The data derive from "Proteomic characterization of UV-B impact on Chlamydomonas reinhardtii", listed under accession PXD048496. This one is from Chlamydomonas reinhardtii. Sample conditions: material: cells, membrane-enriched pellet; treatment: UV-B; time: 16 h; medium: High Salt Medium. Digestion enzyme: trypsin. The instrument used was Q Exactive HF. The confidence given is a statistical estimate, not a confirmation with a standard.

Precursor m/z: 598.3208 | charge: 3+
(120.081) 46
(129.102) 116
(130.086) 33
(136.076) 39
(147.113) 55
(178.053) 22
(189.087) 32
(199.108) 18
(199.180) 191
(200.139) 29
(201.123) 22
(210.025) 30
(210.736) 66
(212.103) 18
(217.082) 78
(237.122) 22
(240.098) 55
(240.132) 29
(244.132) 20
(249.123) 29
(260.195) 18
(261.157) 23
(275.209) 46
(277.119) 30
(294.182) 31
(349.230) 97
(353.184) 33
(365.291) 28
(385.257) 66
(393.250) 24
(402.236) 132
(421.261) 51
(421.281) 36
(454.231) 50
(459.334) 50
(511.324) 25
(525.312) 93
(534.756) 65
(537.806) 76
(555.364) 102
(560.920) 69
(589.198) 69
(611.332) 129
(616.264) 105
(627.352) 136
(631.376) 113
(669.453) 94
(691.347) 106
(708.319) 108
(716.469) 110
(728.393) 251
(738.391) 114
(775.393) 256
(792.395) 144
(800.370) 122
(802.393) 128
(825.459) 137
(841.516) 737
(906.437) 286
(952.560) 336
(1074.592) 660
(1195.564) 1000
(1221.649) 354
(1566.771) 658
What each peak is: 147.113 y1 +K | 275.209 y2 +K | 459.334 y4 +IA | 716.469 y6 +KE | 1074.592 y9 +GWD | 537.806 y9++ | 1221.649 y10 +F | 611.332 y10++ | 1566.771 y13 +SEE | 129.102 y1-H2O | 130.086 y1-NH3 | 775.393 y13-NH3++ | 199.180 a2 | 120.081 F immonium
Ranking:
1. ILSEEFGWDKEIAKK (prob. 99%)
Modified residues: none | Formula: C83H129N19O25 | Calculated monoisotopic mass: 1791.9407 Da | Error: -0.1 ppm | Bond coverage: 7 of 14 | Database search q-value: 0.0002 | Source protein: Elongation factor Tu, chloroplastic (CHLRE_12g516200v5, A8JHX9) | Protein positions: 621-635 | Neutral mass: 1791.941 Da | Residues the ladder does not order: S3-E5, G7-D9, K10-E11, I12-A13